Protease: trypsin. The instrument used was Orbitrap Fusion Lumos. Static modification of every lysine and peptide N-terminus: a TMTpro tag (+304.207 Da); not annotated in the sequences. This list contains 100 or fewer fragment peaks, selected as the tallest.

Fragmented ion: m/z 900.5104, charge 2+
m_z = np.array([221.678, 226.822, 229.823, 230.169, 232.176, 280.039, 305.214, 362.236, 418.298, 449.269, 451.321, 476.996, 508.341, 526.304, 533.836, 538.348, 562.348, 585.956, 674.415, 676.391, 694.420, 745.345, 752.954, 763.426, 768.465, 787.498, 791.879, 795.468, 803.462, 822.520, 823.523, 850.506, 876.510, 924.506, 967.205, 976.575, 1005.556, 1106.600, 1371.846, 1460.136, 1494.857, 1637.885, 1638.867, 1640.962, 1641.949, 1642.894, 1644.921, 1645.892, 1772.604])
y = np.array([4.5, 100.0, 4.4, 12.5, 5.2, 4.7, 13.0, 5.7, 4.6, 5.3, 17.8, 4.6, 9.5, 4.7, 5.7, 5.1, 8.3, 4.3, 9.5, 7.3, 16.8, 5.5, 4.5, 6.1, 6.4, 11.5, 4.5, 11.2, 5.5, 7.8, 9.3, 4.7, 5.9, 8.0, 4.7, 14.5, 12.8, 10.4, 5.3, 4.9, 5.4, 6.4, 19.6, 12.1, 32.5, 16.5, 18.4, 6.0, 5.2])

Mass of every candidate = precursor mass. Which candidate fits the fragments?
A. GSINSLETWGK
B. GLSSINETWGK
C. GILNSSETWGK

A, which is GSINSLETWGK.

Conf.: 99%
Peaks accounted for: 305.214 is cleaved tag, 362.236 is b1+, 449.269 is b2+, 451.321 is y1+, 508.341 is y2+, 562.348 is b3+, 676.391 is b4+, 694.420 is y3+, 763.426 is b5+, 795.468 is y4+, 876.510 is b6+, 924.506 is y5+, 1005.556 is b7+, 1106.600 is b8+